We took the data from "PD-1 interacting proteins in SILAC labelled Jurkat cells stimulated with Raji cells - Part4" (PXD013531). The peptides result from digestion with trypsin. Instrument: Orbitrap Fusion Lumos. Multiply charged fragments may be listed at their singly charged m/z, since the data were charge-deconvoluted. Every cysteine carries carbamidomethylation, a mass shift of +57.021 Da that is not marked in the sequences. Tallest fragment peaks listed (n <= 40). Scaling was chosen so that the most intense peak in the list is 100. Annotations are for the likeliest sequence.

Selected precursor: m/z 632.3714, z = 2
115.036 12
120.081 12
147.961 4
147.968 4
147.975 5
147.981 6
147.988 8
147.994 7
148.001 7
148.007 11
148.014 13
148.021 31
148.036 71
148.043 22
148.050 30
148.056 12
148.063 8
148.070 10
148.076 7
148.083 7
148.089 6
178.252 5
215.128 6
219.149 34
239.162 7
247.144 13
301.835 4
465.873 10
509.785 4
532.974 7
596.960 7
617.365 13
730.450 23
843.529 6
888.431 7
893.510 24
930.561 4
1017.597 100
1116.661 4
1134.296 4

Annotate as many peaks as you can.
ion	m/z
imm F	120.081
a2	219.149
b2	247.144
y5	617.365
y6	730.450
y7	843.529
y8	930.561
y9	1017.597
y10	1116.661

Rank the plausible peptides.
FVSSLLTALFR(+10)
Estimated probability: 0.99

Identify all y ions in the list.
y5, y6, y7, y8, y9 and y10.

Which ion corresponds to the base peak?
You are looking at y9 at m/z 1017.597, which corresponds to the last 9 residues (SSLLTALFR), charge 1+.

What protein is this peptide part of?
Fanconi anemia group I protein (FANCI, Q9NVI1), residues 809 to 819.

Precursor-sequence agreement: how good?
m/z (calc) = 632.3704; error = +1.6 ppm.